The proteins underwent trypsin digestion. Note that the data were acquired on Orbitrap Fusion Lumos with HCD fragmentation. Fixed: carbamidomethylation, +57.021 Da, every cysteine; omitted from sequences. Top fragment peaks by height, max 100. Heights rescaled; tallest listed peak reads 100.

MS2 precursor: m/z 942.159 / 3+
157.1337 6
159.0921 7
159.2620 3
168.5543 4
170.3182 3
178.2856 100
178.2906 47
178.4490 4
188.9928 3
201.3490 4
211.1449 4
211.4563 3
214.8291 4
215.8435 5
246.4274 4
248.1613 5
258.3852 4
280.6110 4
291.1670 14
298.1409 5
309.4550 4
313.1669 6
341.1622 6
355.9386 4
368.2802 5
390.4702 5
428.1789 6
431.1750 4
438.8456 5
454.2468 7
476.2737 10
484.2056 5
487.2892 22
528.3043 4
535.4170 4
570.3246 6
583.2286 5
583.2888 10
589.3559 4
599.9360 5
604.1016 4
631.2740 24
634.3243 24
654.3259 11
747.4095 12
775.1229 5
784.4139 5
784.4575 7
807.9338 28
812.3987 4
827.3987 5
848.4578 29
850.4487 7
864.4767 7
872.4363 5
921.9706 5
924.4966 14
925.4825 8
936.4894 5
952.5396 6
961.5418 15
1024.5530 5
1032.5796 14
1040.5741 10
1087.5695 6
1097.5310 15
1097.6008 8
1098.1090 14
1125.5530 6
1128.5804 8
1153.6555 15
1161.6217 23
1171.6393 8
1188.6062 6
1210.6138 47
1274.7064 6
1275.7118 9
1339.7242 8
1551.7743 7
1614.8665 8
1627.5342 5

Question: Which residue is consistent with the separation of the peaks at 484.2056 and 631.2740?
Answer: The interval measures 147.0684 and matches phenylalanine (F), residue mass 147.0684.

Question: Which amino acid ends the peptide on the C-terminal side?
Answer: Lysine (K)

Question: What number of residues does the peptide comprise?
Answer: The peptide is 27 residues long.

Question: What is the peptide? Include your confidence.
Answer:
* GEPAEFPVNGVIPGWIEALTLM[Oxidation]PVGSK (near certain)

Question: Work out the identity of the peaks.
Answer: imm. W = 159.0921, int(IP) = 211.1449, y3 = 291.1670, int(EPA) = 298.1409, int(PGW) = 341.1622, int(IPGW) = 454.2468, b5 = 484.2056, y5 = 487.2892, y6-64 = 570.3246, int(PGWIE) = 583.2888, b6 = 631.2740, y6 = 634.3243, int(PGWIEA) = 654.3259, y7 = 747.4095, y8-64 = 784.4575, y15^2 = 807.9338, b8 = 827.3987, y8 = 848.4578, y16^2 = 864.4767, precursor-17^3 = 936.4894, y9 = 961.5418, y10 = 1032.5796, y20-17^2 = 1040.5741, b11 = 1097.5310, y21^2 = 1097.6008, y21^2+i = 1098.1090, y11 = 1161.6217, b12 = 1210.6138, y12 = 1274.7064, y12+i = 1275.7118, y15 = 1614.8665

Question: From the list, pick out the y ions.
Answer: y3, y5, y6, y7, y8, y9, y10, y11, y12, y15, y16 and y21.

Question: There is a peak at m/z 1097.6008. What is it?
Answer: Identity of m/z 1097.6008: y21^2 - the last 21 residues (PVNGVIPGWIEALTLMPVGSK), charge 2+.

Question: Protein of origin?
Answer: FKBP-type 22 kDa peptidyl-prolyl cis-trans isomerase (fklB, P0A9L3), residues 144 to 170.

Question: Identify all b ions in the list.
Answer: b5, b6, b8, b11 and b12.